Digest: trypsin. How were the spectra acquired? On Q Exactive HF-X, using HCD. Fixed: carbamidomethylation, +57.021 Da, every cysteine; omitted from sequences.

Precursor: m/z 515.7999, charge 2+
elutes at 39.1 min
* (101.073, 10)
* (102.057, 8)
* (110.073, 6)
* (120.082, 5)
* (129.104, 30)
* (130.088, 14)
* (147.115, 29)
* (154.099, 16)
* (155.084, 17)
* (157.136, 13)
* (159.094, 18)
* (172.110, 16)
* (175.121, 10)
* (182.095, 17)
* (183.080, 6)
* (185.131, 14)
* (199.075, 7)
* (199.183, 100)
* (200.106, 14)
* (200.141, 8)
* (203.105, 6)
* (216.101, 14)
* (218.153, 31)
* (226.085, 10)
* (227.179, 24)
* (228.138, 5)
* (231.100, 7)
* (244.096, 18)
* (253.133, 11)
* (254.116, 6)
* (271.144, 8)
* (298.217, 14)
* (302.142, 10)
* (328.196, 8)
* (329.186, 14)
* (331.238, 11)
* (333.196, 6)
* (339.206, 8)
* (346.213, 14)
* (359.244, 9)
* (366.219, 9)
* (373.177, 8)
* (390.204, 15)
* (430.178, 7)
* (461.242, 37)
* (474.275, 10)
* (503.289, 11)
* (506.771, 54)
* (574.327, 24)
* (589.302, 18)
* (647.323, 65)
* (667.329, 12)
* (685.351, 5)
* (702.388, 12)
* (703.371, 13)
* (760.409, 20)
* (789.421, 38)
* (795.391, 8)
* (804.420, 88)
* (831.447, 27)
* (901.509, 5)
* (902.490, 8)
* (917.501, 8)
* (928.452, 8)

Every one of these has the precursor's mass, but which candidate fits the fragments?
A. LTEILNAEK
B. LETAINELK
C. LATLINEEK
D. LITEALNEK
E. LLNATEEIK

Selected: D, LITEALNEK.

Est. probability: 99%
Matched peaks: 102.057 is Imm-E; 129.104 is y1-H2O; 130.088 is y1-NH3; 147.115 is y1; 199.183 is a2; 227.179 is b2; 373.177 is y3-NH3; 390.204 is y3; 503.289 is y4; 574.327 is y5; 703.371 is y6; 804.420 is y7; 917.501 is y8
Another precursor seems to contribute: QAALWDQAK (2+), giving 200.106 is b2; 218.153 is y2; 271.144 is b3; 346.213 is y3; 461.242 is y4; 647.323 is y5; 760.409 is y6; 831.447 is y7; 902.490 is y8